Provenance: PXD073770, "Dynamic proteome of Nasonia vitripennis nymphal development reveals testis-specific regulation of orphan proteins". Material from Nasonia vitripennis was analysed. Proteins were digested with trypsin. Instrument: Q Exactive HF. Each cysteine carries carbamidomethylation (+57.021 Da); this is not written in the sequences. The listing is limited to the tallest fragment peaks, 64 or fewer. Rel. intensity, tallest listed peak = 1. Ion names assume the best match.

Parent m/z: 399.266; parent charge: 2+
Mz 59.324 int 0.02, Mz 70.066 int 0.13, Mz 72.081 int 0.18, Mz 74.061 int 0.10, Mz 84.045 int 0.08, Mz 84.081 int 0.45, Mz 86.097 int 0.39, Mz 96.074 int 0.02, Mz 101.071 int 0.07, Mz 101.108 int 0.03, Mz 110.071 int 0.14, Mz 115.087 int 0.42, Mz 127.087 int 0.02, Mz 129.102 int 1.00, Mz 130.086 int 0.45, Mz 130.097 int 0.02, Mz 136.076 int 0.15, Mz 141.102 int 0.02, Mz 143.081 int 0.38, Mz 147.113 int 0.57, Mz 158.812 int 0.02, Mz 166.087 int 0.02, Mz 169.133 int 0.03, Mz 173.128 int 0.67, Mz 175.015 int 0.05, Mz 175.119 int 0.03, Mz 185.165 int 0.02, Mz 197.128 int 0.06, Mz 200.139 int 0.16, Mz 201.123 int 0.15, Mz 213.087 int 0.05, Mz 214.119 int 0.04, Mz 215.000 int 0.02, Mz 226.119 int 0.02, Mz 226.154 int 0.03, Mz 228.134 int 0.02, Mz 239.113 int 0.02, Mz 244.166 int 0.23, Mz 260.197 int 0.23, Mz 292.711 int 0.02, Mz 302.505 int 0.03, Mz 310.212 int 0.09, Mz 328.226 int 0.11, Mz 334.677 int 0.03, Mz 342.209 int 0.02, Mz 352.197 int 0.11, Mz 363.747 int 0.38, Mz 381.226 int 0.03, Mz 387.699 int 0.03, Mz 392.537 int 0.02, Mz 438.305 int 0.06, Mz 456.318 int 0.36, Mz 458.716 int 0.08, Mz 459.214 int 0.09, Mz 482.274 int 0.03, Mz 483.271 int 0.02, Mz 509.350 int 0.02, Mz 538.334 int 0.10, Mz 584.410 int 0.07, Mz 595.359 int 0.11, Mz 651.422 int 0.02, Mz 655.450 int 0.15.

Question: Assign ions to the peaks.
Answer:
147.113,y1 +K
260.197,y2 +L
456.318,y4 +PV
584.410,y5 +K
292.711,y5++
655.450,y6 +A
328.226,y6++
363.747,y7++ +A
143.081,b2 +AA
214.119,b3 +A
342.209,b4 +K
538.334,b6 +PV
651.422,b7 +L
129.102,y1-H2O
130.086,y1-NH3
438.305,y4-H2O
115.087,a2
169.133,internal-PV-CO
197.128,internal-PV
200.139,internal-AK
226.154,internal-KP
310.212,internal-PVL
70.066,imm P
72.081,imm V
84.081,imm K-NH3
86.097,imm L/I
101.108,imm K

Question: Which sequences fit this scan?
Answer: {"AAAKPVLK": "99%"}

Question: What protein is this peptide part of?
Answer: Prefoldin subunit 2 (100113907, A0A7M7GB15), residues 7 to 14.